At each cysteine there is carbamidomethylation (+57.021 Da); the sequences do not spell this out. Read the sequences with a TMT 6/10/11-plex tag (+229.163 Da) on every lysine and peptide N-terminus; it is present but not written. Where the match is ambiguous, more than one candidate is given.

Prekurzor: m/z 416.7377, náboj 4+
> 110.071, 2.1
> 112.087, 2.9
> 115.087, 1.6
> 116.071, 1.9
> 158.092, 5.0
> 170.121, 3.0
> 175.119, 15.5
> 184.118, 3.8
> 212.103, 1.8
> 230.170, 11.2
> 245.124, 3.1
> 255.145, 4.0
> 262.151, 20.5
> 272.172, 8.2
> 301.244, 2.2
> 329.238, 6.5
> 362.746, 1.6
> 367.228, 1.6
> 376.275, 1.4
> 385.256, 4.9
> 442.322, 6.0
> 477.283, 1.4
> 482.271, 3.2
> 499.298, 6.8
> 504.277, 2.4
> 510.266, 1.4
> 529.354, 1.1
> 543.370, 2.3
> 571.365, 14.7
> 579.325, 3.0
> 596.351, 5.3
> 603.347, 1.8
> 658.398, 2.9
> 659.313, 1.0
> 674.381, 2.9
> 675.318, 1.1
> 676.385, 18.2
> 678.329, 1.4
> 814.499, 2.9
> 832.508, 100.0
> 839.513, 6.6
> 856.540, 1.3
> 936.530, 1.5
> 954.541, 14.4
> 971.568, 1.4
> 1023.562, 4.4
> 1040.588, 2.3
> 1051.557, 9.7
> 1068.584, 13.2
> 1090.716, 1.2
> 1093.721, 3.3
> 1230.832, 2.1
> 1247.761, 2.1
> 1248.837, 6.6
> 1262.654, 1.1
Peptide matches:
* HKDDNPNLPR, 0.99
PTMs: only the fixed ones; Formula: C66[13C]8H120N20[15N]2O21; Mass error: +0.6 ppm; Intensity explained: 36%; Bond coverage: 9 of 9; Protein: Albumin (ALB, P02768); Peptide ends: one end was not made by the enzyme; Order taken from the database: none
Annotation: 175.119 y1, 272.172 y2, 385.256 y3, 499.298 y4, 596.351 y5, 367.228 b1, 184.118 b1(2+), 362.746 b2(2+), 839.513 b3, 954.541 b4, 1068.584 b5, 158.092 y1-NH3, 255.145 y2-NH3, 482.271 y4-NH3, 579.325 y5-NH3, 936.530 b4-H2O, 1051.557 b5-NH3, 1262.654 b7-NH3, 1040.588 a5, 110.071 imm. H, 112.087 imm. R-NH3, 230.170 whole tag

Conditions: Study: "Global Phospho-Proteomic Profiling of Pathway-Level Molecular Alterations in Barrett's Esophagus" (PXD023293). In terms of species, the sample is from Homo sapiens. The digest was prepared with trypsin. Mass spectrometer: Q Exactive HF-X. Note that fragments of known charge are reported as if singly charged.